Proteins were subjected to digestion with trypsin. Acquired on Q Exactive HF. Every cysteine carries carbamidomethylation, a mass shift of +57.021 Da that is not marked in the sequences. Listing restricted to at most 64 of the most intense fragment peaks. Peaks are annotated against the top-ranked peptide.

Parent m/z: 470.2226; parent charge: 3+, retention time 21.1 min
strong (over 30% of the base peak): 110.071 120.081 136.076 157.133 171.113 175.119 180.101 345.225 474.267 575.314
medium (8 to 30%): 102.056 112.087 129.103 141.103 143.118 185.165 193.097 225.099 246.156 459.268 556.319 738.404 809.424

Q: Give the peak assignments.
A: 102.056 (Imm-E), 110.071 (Imm-H), 112.087 (Imm-R-NH3), 120.081 (Imm-F), 143.118 (VA-CO internal), 171.113 (VA internal), 175.119 (y1+), 225.099 (SH internal), 246.156 (y2+), 345.225 (y3+), 474.267 (y4+), 575.314 (y5+)

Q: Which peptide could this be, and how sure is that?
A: LM(ox)SHDSFTEVAR
Est. probability: 99%